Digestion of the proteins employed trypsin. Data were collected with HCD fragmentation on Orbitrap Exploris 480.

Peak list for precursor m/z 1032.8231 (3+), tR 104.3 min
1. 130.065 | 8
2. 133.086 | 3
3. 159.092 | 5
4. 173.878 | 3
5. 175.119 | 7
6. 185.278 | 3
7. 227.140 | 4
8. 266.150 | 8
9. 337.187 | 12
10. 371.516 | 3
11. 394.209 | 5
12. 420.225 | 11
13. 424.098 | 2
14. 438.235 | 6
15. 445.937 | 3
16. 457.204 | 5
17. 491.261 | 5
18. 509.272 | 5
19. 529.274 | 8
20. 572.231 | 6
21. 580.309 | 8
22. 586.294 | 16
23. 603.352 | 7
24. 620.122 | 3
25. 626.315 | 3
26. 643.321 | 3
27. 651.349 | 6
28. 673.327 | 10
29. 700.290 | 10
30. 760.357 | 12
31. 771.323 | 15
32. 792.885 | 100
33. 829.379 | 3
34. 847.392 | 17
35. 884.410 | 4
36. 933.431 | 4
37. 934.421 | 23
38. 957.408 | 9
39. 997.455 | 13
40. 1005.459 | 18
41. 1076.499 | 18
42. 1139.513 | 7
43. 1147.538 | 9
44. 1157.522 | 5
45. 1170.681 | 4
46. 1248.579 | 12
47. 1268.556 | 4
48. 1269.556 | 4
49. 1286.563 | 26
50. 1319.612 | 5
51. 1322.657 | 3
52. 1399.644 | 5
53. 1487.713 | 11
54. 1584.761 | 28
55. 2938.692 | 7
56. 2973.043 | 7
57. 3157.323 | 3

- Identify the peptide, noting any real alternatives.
  1. [Acetyl]-ALPGSSQDQAWSLEPPAATAAASSSSGPQER | very high

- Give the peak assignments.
  y1 175.119; y4 529.274; y5 586.294; y6 673.327; y7 760.357; y8 847.392; y9 934.421; y10 1005.459; y11 1076.499; y12 1147.538; y13 1248.579; y14 1319.612; y16 1487.713; y17 1584.761; y17^2 792.885; b2 227.140; b10 997.455; y8-18 829.379; internal-PPA 266.150; internal-PPAA 337.187; internal-PPAAT 438.235; internal-PGSSQ 457.204; internal-PPAATA 509.272; internal-PGSSQD 572.231; imm(W) 159.092

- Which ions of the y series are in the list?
  y1, y4, y5, y6, y7, y8, y9, y10, y11, y12, y13, y14, y16 and y17.

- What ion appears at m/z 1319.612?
  The signal at m/z 1319.612 corresponds to y14, namely the last 14 residues (ATAAASSSSGPQER), charge 1+.

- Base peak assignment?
  The ion observed at m/z 792.885 is y17^2. It represents the last 17 residues (PPAATAAASSSSGPQER), charge 2+.

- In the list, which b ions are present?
  b2 and b10.